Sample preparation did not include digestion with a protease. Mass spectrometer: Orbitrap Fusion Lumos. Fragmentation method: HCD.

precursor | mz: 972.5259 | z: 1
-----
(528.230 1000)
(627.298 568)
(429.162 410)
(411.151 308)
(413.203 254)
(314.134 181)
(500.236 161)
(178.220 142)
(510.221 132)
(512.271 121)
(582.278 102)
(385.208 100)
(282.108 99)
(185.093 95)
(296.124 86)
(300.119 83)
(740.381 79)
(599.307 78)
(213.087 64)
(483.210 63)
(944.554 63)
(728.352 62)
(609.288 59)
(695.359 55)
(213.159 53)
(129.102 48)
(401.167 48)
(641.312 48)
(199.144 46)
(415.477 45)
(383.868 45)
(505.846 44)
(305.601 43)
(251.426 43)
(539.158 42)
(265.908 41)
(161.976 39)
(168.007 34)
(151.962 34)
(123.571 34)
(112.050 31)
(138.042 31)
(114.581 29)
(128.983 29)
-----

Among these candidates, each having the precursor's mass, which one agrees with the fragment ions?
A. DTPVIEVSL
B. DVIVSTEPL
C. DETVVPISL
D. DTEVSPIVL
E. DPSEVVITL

Chosen: E (DPSEVVITL).

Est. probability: 99%
Explained peaks: 528.230 = b_5, 627.298 = b_6, 429.162 = b_4, 411.151 = b_4-H2O, 413.203 = internal-PSEV, 314.134 = internal-PSE, 500.236 = a_5, 510.221 = b_5-H2O, 512.271 = internal-PSEVV, 185.093 = a_2, 296.124 = internal-PSE-H2O, 300.119 = b_3, 740.381 = b_7, 599.307 = a_6, 213.087 = b_2, 609.288 = b_6-H2O, 213.159 = internal-VI, 401.167 = a_4, 199.144 = internal-VV